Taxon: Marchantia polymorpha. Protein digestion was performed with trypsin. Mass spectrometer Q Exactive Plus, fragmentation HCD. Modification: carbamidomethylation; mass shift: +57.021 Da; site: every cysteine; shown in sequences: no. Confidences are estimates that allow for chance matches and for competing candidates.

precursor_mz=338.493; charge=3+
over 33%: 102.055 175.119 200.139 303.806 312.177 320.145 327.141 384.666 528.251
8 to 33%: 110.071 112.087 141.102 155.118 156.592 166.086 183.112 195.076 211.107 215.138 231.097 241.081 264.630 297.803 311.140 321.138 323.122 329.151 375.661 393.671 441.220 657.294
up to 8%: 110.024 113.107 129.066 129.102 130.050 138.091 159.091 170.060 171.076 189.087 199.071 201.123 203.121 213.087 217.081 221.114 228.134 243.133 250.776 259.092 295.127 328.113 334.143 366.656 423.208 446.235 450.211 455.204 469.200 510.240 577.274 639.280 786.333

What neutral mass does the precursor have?
1012.457 Da, calculated as (m/z − 1.00728) × 3.

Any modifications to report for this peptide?
No reportable modification.

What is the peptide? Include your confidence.
NLEESEHR (prob. 99%)

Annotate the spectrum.
102.055,imm. E
110.071,imm. H
112.087,imm. R-NH3
156.592,y2^2
175.119,y1
189.087,internal ES-CO
199.071,internal ES-H2O
200.139,a2
211.107,b2-NH3
215.138,internal LE-CO
217.081,internal ES
221.114,y3^2
228.134,b2
231.097,internal EE-CO
241.081,internal EE-H2O
243.133,internal LE
259.092,internal EE
264.630,y4^2
312.177,y2
320.145,y5-H2O^2
329.151,y5^2
384.666,y6-H2O^2
393.671,y6^2
423.208,y3-H2O
441.220,y3
450.211,y7^2
510.240,y4-H2O
528.251,y4
639.280,y5-H2O
657.294,y5
786.333,y6

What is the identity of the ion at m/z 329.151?
What appears at m/z 329.151 is y5^2, namely the last 5 residues (ESEHR), charge 2+.

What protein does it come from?
5-methyltetrahydropteroyltriglutamate--homocysteine S-methyltransferase (Mp_1g04570, A0AAF6ALH6), residues 484 to 491 (shared; other genes: 1).

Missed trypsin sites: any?
No missed sites.

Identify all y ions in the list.
y1, y2, y3, y4, y5, y6 and y7.